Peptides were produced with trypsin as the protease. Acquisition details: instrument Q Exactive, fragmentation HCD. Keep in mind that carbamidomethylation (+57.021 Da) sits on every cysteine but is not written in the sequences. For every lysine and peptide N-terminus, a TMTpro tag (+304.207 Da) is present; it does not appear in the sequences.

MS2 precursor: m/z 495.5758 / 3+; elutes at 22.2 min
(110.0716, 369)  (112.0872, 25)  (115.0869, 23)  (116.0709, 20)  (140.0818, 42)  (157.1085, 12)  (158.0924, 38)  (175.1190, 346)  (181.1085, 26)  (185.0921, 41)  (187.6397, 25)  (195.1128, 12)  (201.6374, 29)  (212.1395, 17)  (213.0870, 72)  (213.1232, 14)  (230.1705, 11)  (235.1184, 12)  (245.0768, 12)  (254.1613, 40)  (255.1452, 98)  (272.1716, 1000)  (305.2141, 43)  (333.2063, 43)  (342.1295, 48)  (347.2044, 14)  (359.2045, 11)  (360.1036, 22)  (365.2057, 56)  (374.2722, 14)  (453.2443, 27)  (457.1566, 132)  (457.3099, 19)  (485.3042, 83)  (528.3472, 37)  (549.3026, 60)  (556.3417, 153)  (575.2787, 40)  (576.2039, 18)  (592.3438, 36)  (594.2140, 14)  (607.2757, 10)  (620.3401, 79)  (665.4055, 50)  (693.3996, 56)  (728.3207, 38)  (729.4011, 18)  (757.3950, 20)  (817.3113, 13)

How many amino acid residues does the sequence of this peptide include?
Length: 10 residues.

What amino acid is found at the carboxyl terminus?
Arginine, written R.

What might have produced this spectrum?
PM(ox)AHPDEDPR, probability 0.98

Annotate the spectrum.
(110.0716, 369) [imm. H]  (112.0872, 25) [imm. R-NH3]  (115.0869, 23) [unassigned]  (116.0709, 20) [unassigned]  (140.0818, 42) [unassigned]  (157.1085, 12) [y1-H2O]  (158.0924, 38) [y1-NH3]  (175.1190, 346) [y1]  (181.1085, 26) [unassigned]  (185.0921, 41) [int. PD-CO]  (187.6397, 25) [unassigned]  (195.1128, 12) [unassigned]  (201.6374, 29) [unassigned]  (212.1395, 17) [unassigned]  (213.0870, 72) [int. PD]  (213.1232, 14) [unassigned]  (230.1705, 11) [unassigned]  (235.1184, 12) [int. HP]  (245.0768, 12) [int. DE]  (254.1613, 40) [y2-H2O]  (255.1452, 98) [y2-NH3]  (272.1716, 1000) [y2]  (305.2141, 43) [cleaved tag]  (333.2063, 43) [unassigned]  (342.1295, 48) [int. PDE]  (347.2044, 14) [unassigned]  (359.2045, 11) [unassigned]  (360.1036, 22) [int. DED]  (365.2057, 56) [unassigned]  (374.2722, 14) [a1]  (453.2443, 27) [unassigned]  (457.1566, 132) [int. PDED]  (457.3099, 19) [unassigned]  (485.3042, 83) [b2-CH4SO]  (528.3472, 37) [unassigned]  (549.3026, 60) [b2]  (556.3417, 153) [b3-CH4SO]  (575.2787, 40) [unassigned]  (576.2039, 18) [unassigned]  (592.3438, 36) [a3]  (594.2140, 14) [unassigned]  (607.2757, 10) [b8²⁺]  (620.3401, 79) [b3]  (665.4055, 50) [unassigned]  (693.3996, 56) [b4-CH4SO]  (728.3207, 38) [y6]  (729.4011, 18) [a4]  (757.3950, 20) [b4]  (817.3113, 13) [unassigned]

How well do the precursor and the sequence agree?
The theoretical value, m/z 495.5756, yields a relative error of +0.4 ppm.